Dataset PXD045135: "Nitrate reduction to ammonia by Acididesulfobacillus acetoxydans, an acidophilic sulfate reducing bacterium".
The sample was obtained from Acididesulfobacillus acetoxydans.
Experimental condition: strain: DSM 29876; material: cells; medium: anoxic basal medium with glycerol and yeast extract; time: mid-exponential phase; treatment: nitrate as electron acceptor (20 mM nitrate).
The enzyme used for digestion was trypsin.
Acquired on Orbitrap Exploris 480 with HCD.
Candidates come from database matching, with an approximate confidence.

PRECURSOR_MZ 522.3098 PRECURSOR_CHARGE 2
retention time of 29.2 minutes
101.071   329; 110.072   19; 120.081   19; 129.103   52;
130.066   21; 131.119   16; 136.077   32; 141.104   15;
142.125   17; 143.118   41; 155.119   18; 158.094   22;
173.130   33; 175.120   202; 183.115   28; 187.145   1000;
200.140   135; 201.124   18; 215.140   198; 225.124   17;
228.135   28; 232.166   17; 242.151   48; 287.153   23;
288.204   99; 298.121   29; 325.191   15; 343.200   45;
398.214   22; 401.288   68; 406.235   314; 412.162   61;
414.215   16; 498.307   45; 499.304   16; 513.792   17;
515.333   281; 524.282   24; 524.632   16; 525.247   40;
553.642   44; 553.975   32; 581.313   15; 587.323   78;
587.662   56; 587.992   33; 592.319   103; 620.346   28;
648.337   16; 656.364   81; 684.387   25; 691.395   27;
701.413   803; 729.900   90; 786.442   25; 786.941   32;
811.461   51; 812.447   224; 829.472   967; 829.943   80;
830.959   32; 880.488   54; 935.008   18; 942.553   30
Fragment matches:
175.120	y1 +R
288.204	y2 +I
401.288	y3 +L
515.333	y4 +N
701.413	y5 +W
829.472	y6 +Q
942.553	y7 +L
215.140	b2 +TL
343.200	b3 +Q
158.094	y1-17
498.307	y4-17
684.387	y5-17
812.447	y6-17
325.191	b3-18
187.145	a2
513.792	parent-17(2+)
200.140	int. NL-28
228.135	int. NL
242.151	int. LQ
414.215	int. WNL
101.071	Q immonium
Top candidate: TLQWNLIR (very high)
Precursor mass error: +12.1 ppm; Matched intensity: 72%; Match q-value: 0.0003; Neutral mass: 1042.605 Da; Residues the ladder does not order: none